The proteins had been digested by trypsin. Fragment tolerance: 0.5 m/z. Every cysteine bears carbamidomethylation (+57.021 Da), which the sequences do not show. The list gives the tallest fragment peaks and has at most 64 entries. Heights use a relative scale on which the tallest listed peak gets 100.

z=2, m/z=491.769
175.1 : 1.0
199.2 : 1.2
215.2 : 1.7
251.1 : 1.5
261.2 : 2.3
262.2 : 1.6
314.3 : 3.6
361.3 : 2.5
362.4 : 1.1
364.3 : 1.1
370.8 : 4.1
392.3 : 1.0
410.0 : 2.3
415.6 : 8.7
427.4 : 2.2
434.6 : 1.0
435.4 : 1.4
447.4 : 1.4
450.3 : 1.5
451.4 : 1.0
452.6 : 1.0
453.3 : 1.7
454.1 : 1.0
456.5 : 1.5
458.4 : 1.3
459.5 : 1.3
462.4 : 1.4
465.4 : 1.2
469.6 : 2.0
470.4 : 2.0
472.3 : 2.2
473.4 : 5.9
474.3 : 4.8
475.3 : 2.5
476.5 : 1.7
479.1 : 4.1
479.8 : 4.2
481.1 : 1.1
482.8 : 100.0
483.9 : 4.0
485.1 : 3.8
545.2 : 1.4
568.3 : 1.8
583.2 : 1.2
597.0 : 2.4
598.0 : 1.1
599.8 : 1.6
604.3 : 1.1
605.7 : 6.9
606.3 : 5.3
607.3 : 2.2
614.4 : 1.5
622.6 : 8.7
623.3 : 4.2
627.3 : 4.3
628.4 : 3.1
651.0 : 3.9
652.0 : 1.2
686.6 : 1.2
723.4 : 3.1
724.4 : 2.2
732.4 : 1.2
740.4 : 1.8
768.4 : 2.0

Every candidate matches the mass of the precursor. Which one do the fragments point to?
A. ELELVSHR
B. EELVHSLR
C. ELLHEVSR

Answer: C (ELLHEVSR).

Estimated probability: 99%
Matched peaks:
482.8  prec-H2O++
622.6  b5
473.4  y4-NH3
627.3  y5
370.8  y6++
314.3  y5++
723.4  y6-NH3
361.3  y3
472.3  y4-H2O
427.4  y7++